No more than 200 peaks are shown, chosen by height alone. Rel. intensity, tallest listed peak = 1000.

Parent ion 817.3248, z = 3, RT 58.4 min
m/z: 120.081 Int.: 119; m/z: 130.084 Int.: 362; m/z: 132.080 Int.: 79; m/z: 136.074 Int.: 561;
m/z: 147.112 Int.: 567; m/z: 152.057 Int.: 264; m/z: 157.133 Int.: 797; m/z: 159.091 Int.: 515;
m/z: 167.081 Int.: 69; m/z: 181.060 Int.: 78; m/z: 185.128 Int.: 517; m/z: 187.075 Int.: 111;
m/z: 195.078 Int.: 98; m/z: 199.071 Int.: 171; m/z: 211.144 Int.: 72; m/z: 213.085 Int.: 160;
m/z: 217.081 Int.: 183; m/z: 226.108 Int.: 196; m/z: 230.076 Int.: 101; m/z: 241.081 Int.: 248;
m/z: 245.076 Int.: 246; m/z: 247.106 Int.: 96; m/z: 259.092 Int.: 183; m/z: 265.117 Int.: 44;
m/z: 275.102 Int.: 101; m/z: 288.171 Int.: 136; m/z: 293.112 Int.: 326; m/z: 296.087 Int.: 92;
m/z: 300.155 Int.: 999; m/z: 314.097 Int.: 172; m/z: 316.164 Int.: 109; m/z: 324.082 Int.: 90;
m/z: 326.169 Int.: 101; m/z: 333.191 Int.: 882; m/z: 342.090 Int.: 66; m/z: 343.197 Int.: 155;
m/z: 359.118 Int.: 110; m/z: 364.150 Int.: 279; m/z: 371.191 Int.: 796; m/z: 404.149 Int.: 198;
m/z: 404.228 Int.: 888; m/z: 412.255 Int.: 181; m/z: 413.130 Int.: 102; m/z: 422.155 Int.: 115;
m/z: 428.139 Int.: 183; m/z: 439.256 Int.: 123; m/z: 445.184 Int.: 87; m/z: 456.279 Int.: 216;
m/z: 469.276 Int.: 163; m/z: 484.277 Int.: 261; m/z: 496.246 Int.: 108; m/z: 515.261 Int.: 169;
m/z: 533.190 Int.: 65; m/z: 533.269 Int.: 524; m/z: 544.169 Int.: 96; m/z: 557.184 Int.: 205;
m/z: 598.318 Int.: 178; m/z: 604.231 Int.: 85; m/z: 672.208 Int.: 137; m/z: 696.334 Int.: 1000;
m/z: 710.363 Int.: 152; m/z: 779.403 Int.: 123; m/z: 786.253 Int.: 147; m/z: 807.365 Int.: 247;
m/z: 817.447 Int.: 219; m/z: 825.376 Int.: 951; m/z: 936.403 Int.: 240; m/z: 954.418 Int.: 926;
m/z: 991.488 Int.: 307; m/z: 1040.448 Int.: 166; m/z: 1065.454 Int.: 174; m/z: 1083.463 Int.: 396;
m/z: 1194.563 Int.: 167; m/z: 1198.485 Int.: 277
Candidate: ALDALNT[+79.9663]DDENDEEEYEAWK
Match confidence: 99%
Molecular formula: C100H145N24O46P
Intensity explained: 75%
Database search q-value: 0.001
Termini: one end was not made by the enzyme
Order not fixed by the main ion series: A1-L2, T7-N11
Ion assignments: 147.112: y1 +K | 333.191: y2 +W | 404.228: y3 +A | 533.269: y4 +E | 696.334: y5 +Y | 825.376: y6 +E | 954.418: y7 +E | 1083.463: y8 +E | 1198.485: y9 +D | 185.128: b2 +AL | 300.155: b3 +D | 371.191: b4 +A | 484.277: b5 +L | 598.318: b6 +N | 130.084: y1-NH3 | 316.164: y2-NH3 | 515.261: y4-H2O | 807.365: y6-H2O | 936.403: y7-H2O | 1065.454: y8-H2O | 1040.448: b10-H3PO4 | 157.133: a2 | 343.197: a4 | 456.279: a5 | 217.081: int. DE-CO | 230.076: int. ND | 241.081: int. EE-H2O | 245.076: int. DE | 259.092: int. EE | 265.117: int. EY-CO | 275.102: int. EY-H2O | 293.112: int. EY | 359.118: int. DEN | 364.150: int. YEA | 422.155: int. EEY | 136.074: immonium Y | 159.091: immonium W

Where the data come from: The sample analysed here came from Homo sapiens. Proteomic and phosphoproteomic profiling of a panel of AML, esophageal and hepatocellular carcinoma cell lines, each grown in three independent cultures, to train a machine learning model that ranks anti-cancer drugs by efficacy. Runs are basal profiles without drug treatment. Sample conditions: material: cancer cell line. Digestion of the proteins employed trypsin. Source instrument: Q Exactive Plus.